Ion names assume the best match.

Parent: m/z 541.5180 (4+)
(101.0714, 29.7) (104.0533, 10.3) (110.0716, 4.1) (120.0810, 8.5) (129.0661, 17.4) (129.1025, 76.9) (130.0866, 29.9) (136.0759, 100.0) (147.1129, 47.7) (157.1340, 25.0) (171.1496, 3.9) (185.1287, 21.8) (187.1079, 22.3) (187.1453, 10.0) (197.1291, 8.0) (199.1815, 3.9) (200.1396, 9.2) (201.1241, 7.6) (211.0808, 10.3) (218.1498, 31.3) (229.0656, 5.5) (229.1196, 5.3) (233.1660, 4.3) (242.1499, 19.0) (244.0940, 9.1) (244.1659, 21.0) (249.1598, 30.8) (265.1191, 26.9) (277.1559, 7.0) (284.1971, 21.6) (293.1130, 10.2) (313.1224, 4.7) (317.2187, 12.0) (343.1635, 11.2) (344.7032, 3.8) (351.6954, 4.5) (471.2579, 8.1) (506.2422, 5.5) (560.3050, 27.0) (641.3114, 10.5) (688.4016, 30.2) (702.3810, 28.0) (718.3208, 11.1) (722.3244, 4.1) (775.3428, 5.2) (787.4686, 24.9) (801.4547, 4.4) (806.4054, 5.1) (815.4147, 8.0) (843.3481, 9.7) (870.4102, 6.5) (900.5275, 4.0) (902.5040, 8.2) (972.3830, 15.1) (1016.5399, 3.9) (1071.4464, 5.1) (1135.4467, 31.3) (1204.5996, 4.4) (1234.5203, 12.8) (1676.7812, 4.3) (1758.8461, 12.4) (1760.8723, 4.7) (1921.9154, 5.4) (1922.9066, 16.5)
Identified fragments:
147.1129 → y1
218.1498 → y2
317.2187 → y3
560.3050 → y5
688.4016 → y6
344.7032 → y6^2
787.4686 → y7
902.5040 → y8
1016.5399 → y9
1204.5996 → y11
1758.8461 → y16
1921.9154 → y17
641.3114 → y17^3
129.0661 → b2
242.1499 → b3
129.1025 → y1-18
130.0866 → y1-17
200.1396 → y2-18
201.1241 → y2-17
806.4054 → y15-18^2
101.0714 → a2
157.1340 → int AI-28
185.1287 → int AI
229.1196 → int EV
244.0940 → int NE
249.1598 → int IY-28
265.1191 → int YE-28
277.1559 → int IY
293.1130 → int YE
343.1635 → int NEV
471.2579 → int VKNE
104.0533 → imm M
136.0759 → imm Y
ID: GAIYEGRPN[Deamidated]GMNDVKNEVAK 0.95
Chemical formula: C91H147N27O32S
Intensity explained: 69%
Cleavages seen: 12 of 19
Species: Bacillus subtilis
Order taken from the database: G1-A2, E5-N9, G10-M11, N16-E17

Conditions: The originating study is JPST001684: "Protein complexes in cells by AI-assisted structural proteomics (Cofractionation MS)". The sample under study is from Bacillus subtilis subsp. subtilis str. 168. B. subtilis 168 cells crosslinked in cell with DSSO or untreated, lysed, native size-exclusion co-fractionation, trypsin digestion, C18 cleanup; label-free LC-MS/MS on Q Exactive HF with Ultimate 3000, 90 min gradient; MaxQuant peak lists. Conditions of this sample: strain: 168. Protease for the digest: trypsin.